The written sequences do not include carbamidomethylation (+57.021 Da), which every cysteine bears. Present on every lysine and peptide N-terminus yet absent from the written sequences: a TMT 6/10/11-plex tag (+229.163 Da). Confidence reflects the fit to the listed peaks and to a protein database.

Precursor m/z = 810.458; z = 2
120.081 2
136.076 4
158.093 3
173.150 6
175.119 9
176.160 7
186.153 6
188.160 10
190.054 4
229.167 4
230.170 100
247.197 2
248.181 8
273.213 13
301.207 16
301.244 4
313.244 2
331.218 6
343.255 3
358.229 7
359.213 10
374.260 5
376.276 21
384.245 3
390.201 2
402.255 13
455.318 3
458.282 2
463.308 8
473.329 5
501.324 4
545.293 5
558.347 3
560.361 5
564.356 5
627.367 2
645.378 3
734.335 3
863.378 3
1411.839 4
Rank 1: ATVGSYTFTSK (99%)
Modifications: only the fixed ones
Theoretical neutral mass: 1618.8972 Da
Explained intensity: 64%
Cleavages seen: 8 of 10
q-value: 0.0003
Precursor neutral mass: 1618.901 Da
What each peak is:
120.081 2 immonium F
136.076 4 immonium Y
158.093 3 ?
173.150 6 ?
175.119 9 ?
176.160 7 ?
186.153 6 ?
188.160 10 ?
190.054 4 ?
229.167 4 ?
230.170 100 intact tag
247.197 2 ?
248.181 8 ?
273.213 13 a1
301.207 16 b1
301.244 4 ?
313.244 2 ?
331.218 6 ?
343.255 3 ?
358.229 7 ?
359.213 10 ?
374.260 5 a2
376.276 21 y1
384.245 3 b2-H2O
390.201 2 ?
402.255 13 b2
455.318 3 ?
458.282 2 ?
463.308 8 y2
473.329 5 a3
501.324 4 b3
545.293 5 ?
558.347 3 b4
560.361 5 ?
564.356 5 y3
627.367 2 b5-H2O
645.378 3 b5
734.335 3 ?
863.378 3 ?
1411.839 4 ?

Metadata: Peptides were generated by digestion with trypsin. Fragmentation was carried out by HCD, with Q Exactive HF as the instrument.